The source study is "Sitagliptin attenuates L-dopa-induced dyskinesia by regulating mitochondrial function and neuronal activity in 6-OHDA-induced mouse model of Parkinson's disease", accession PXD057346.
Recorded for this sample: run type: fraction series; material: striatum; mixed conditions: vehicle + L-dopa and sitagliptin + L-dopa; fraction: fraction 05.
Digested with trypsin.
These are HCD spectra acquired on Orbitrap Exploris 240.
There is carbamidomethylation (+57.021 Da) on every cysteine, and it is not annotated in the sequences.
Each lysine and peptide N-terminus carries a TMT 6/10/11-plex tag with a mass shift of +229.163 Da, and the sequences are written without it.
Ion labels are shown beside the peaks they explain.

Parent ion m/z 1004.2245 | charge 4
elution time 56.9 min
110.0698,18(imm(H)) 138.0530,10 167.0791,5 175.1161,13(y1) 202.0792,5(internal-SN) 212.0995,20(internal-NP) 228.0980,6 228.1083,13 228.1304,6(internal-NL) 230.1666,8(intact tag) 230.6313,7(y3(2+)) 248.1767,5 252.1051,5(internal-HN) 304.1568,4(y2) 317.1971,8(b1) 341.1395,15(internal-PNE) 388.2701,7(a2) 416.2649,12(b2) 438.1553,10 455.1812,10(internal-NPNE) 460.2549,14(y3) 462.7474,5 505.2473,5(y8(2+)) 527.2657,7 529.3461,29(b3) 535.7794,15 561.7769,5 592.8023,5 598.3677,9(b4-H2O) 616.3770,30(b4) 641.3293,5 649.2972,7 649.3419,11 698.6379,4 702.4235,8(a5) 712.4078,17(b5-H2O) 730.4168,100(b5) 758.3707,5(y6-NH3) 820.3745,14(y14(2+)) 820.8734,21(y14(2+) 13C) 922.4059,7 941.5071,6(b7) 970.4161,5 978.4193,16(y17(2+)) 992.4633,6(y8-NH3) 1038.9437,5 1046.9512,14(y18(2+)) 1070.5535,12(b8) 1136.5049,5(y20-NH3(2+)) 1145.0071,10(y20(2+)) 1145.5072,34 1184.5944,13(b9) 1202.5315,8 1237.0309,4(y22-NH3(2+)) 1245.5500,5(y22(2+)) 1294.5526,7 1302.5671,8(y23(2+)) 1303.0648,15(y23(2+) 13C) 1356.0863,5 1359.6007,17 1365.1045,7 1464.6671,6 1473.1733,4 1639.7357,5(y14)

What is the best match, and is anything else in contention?
SVISNPNENLINSNPVHNSDSANTEQAYLSDRER, very high

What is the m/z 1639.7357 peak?
m/z 1639.7357 is due to y14, that is, the last 14 residues (SANTEQAYLSDRER), charge 1+.

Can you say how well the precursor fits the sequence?
Calc. m/z 1004.2401, error -15.6 ppm.

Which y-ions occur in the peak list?
y1, y2, y3, y8, y14, y17, y18, y20, y22 and y23.

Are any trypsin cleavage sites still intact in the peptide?
1 in total, after R32.